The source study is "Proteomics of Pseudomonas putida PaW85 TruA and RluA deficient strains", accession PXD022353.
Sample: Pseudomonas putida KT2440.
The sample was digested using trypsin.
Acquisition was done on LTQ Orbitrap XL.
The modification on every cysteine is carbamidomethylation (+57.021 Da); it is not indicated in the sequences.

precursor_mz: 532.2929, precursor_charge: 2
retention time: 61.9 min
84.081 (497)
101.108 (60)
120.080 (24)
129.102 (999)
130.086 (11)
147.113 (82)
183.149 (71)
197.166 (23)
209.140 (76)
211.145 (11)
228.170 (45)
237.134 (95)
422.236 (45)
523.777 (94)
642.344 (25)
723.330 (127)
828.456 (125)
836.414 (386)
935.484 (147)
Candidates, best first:
- KVLGEDFQK (prob. 0.99)
Mods: none
Chemical formula: C48H78N12O15
Theoretical neutral mass: 1062.5710 Da
Precursor error: +0.3 ppm
Explained intensity: 87%
Cleavages seen: 5 of 8
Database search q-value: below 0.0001
Source protein: Mannose/glucose ABC transporter, glucose-binding periplasmic protein (gtsA, Q88P38)
Protein positions: 328-336
Taxon: Pseudomonas putida
Measured neutral mass: 1062.571 Da
Labelled peaks: y1 (147.11), y3 (422.24), y6 (723.33), y7 (836.41), y8 (935.48), b2 (228.17), b6 (642.34), y1-H2O (129.10), y1-NH3 (130.09), b2-NH3 (211.15), a1 (101.11), precursor-NH3++ (523.78), imm(K-NH3) (84.08), imm(F) (120.08)